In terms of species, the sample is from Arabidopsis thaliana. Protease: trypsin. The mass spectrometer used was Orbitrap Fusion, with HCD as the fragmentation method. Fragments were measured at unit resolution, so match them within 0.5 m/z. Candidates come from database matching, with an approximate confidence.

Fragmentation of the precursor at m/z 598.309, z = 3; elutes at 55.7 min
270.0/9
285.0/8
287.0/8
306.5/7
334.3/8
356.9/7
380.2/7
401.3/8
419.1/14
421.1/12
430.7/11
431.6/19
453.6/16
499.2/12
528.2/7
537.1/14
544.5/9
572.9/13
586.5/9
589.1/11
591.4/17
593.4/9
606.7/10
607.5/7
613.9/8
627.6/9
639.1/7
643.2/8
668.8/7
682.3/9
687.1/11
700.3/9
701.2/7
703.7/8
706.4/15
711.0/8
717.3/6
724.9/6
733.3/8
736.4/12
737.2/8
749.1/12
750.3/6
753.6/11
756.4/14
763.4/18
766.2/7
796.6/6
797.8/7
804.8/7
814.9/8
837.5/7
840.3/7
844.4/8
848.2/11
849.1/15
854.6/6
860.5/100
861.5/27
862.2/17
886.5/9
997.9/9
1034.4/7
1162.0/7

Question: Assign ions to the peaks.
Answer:
  860.5 y8
  861.5 y8+i
  763.4 y7
  591.4 y5
  706.4 y6
  537.1 y14^3
  572.9 y10^2
  499.2 y9^2
  736.4 y13^2
  687.1 y12^2
  430.7 y8^2
  544.5 b10^2
  711.0 b13^2

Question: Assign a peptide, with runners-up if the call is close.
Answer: PSHVLDFHPGDAFVVR
Confidence: 0.99